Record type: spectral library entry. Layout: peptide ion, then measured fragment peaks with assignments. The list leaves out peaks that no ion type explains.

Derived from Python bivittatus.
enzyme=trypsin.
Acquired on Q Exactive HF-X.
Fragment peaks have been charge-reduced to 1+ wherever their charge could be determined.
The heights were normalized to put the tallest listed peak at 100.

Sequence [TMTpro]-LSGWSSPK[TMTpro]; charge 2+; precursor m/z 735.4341
305.2143	11	intact tag
390.3035	11	a1
418.2984	24	b1
451.3199	7	y1
505.3304	9	b2
548.3729	52	y2
562.3519	9	b3
635.4047	14	y3
722.4368	16	y4
748.4315	12	b4
807.4682	3	a5
817.4524	3	b5-H2O
835.4636	15	b5
894.5000	4	a6
904.4848	10	b6-H2O
908.5164	4	y5
922.4952	19	b6
965.5379	7	y6
1052.5696	16	y7
1469.8601	100	precursor
Assignment confidence: 99%

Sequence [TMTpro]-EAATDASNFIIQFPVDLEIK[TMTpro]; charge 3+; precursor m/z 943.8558
120.0811	18	immonium F
242.1498	5	internal IQ
305.2148	4	intact tag
312.1552	10	internal PVD
434.2568	5	b1
451.3198	34	y1
505.2938	5	b2
554.2817	6	internal PVDLE
564.4043	21	y2
576.3314	12	b3
677.3787	7	b4
693.4465	16	y3
774.3937	6	b5-H2O
792.4058	27	b5
806.5307	14	y4
863.4424	34	b6
921.5573	13	y5
932.4630	19	b7-H2O
950.4737	16	b7
1046.5052	15	b8-H2O
1064.5175	30	b8
1117.6790	59	y7
1183.5900	6	a9
1194.5649	5	b9-NH3
1211.5856	100	b9
1264.7473	18	y8
1324.6705	21	b10
1392.7996	4	y9
1437.7521	8	b11
1712.8787	4	b13
Assignment confidence: 99%

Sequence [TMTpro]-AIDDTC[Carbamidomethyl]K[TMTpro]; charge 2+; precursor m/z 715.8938
305.2145	26	intact tag
348.2567	13	a1
376.2519	47	b1
451.3203	22	y1
461.3409	5	a2
489.3362	17	b2
604.3630	31	b3
611.3510	17	y2
712.3990	36	y3
719.3900	41	b4
820.4376	10	b5
827.4258	24	y4
942.4526	17	y5
952.4758	5	a6
980.4672	8	b6
1055.5372	13	y6
1430.7815	100	precursor
Assignment confidence: 99%

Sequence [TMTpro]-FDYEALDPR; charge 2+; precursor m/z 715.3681
112.0873	1	immonium R-NH3
136.0757	1	immonium Y
157.1084	1	y1-H2O
158.0924	2	y1-NH3
175.1189	19	y1
254.1610	3	y2-H2O
255.1451	7	y2-NH3
272.1716	100	y2
305.2143	3	intact tag
424.2878	1	a1
452.2828	4	b1
567.3098	8	b2
730.3731	2	b3
831.4204	1	a4
859.4159	5	b4
863.4265	1	y7
930.4528	4	b5
1043.5361	2	b6
1158.5637	13	b7
1429.7207	1	precursor
Assignment confidence: 99%

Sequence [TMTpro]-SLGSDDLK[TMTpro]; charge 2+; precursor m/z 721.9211
305.2143	30	intact tag
392.2464	20	b1
451.3200	40	y1
505.3309	9	b2
562.3514	9	b3
564.4045	29	y2
649.3831	4	b4
679.4307	15	y3
764.4119	18	b5
794.4572	4	y4
879.4380	37	b6
938.5120	13	y6
992.5167	11	b7
1051.5958	9	y7
1442.8267	100	precursor
Assignment confidence: 99%